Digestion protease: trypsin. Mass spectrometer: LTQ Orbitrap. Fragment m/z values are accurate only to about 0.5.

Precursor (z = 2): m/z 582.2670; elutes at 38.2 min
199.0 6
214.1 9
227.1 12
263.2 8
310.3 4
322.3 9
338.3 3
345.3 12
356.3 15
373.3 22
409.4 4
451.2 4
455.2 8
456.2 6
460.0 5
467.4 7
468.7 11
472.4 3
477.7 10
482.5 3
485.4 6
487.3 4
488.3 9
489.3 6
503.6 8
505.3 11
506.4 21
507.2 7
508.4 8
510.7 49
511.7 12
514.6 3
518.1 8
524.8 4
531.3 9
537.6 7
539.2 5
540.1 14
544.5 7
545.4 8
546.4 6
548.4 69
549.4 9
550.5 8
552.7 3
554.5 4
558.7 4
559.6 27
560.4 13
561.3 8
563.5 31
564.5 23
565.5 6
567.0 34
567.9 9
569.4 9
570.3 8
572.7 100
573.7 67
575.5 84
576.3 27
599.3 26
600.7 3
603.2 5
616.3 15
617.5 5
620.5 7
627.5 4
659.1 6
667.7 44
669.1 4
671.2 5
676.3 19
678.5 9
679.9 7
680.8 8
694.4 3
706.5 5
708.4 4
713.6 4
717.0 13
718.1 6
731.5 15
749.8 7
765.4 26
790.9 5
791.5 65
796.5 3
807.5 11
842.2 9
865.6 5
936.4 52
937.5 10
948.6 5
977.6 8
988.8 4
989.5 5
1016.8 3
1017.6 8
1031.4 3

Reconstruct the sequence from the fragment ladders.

The precursor at m/z 582.2670, charge 2+, has a neutral mass of 1162.519 Da.

y series, C-terminal end first, starting from the mass of water plus a proton (19.018):
y2 322.3: +303.3 = possibly F + R, or M(+15.99) + R (order not shown)
y4 548.4: +226.1 = possibly E + P, or L/I + L/I (order not shown)
y5 676.3: +127.9 = K/Q
y6 791.5: +115.2 = D
y7 977.6: +186.1 = W
From: last y ion; to: whole peptide (MH+); difference: 185.9 = W

With a proton (1.007) as the starting point, the b ladder from the N-terminus reads:
b2 373.3: +372.3 = a gap consistent with W + W
b3 488.3: +115.0 = D
b4 616.3: +128.0 = K/Q
b? 989.5: +373.2 = a gap that this step does not resolve
Difference between MH+ less water and the last b ion: 156.0 = R

Between the cleavages of b 989.5 and y 322.3, by the precursor mass: 147.3 = F

Reading, N- to C-terminus: WWD(K/Q)[gap 226.1]FR (unresolved stretches are given as masses).

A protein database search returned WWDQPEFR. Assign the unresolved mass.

Gap 226.1 -> PE (226.095)
Its calculated mass is 1162.520 Da, and the precursor gives 1162.519.

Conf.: 99%
Identified fragments: 322.3 -> y(2); 345.3 -> a(2); 373.3 -> b(2); 488.3 -> b(3); 548.4 -> y(4); 549.4 -> y(4) M+1; 599.3 -> b(4)-NH3; 616.3 -> b(4); 617.5 -> b(4) M+1; 676.3 -> y(5); 791.5 -> y(6); 977.6 -> y(7); 989.5 -> b(7)